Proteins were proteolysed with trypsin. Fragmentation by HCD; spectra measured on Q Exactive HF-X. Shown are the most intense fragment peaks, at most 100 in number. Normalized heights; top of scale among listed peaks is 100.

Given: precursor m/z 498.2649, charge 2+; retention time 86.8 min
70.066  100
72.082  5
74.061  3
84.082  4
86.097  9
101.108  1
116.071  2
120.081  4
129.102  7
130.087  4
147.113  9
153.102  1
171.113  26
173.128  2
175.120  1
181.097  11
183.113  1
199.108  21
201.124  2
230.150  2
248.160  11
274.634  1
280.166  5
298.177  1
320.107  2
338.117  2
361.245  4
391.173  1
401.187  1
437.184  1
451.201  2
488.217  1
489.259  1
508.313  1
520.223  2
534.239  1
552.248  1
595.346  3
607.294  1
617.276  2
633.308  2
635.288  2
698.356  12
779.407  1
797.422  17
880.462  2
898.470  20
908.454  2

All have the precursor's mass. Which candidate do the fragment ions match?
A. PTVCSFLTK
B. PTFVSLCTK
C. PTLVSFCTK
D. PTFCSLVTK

PTVCSFLTK, option A. How many b and y ions does each candidate match? 13 for A, 5 for B, 5 for C and 5 for D.

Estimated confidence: confident
Fragment ions: 70.07 Imm-P, 72.08 Imm-V, 74.06 Imm-T, 84.08 Imm-K-NH3, 86.10 Imm-L/I, 101.11 Imm-K, 120.08 Imm-F, 129.10 y1-H2O, 130.09 y1-NH3, 147.11 y1, 171.11 a2, 173.13 internal TV-CO, 181.10 b2-H2O, 183.11 internal TV-H2O, 199.11 b2, 201.12 internal TV, 230.15 y2-H2O, 248.16 y2, 280.17 b3-H2O, 298.18 b3, 320.11 internal CSF-H2O, 338.12 internal CSF, 361.25 y3, 401.19 b4, 437.18 internal VCSF, 451.20 internal CSFL, 488.22 b5, 489.26 precursor-H2O²⁺, 508.31 y4, 595.35 y5, 607.29 a6, 617.28 b6-H2O, 635.29 b6, 698.36 y6, 779.41 y7-H2O, 797.42 y7, 880.46 y8-H2O, 898.47 y8